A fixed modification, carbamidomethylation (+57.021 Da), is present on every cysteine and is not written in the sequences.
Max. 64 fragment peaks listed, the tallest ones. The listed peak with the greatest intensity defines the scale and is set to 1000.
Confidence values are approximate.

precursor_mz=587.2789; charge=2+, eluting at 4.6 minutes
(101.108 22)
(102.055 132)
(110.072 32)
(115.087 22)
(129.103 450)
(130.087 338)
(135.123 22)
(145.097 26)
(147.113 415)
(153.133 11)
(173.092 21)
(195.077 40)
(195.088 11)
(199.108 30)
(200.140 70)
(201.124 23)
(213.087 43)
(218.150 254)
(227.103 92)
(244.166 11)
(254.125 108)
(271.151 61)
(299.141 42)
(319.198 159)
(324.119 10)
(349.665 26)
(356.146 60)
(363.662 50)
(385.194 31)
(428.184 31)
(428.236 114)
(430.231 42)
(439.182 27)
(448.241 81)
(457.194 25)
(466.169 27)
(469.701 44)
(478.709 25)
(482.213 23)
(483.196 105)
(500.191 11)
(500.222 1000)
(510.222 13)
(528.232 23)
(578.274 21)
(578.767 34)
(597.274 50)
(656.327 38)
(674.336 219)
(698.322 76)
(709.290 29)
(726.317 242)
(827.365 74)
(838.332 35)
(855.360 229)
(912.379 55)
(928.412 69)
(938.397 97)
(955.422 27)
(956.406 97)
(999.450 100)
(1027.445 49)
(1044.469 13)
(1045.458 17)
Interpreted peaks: 147.11 is y1, 218.15 is y2, 319.20 is y3, 448.24 is y4, 674.34 is y6, 271.15 is b2, 385.19 is b3, 500.22 is b4, 597.27 is b5, 299.14 is b5^2, 726.32 is b6, 363.66 is b6^2, 855.36 is b7, 428.18 is b7^2, 956.41 is b8, 478.71 is b8^2, 1027.45 is b9, 129.10 is y1-18, 130.09 is y1-17, 200.14 is y2-18, 201.12 is y2-17, 430.23 is y4-18, 656.33 is y6-18, 254.13 is b2-17, 482.21 is b4-18, 483.20 is b4-17, 709.29 is b6-17, 838.33 is b7-17, 938.40 is b8-18, 469.70 is b8-18^2, 698.32 is a6, 827.37 is a7, 928.41 is a8, 999.45 is a9, 578.27 is precursor-18^2, 578.77 is precursor-17^2, 145.10 is int. TA-28, 173.09 is int. TA, 199.11 is int. PE-28, 213.09 is int. DP, 227.10 is int. PE, 356.15 is int. PEE, 457.19 is int. PEET, 528.23 is int. PEETA, 101.11 is imm(K), 102.06 is imm(E)
Proposed sequence: NRNDPEETAK
Confidence in the match: very high
Mods: none | Calculated monoisotopic mass: 1172.5422 Da | Bond coverage: 8 of 9 | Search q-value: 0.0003 | Measured neutral mass: 1172.543 Da | Order taken from the database: N1-R2

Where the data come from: The sample was prepared from Mus musculus. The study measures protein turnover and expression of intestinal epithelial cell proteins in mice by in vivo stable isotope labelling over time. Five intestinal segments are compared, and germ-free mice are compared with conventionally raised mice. Experimental condition: treatment: germ-free. Enzymatic digestion was performed using trypsin. The fragmentation method was HCD.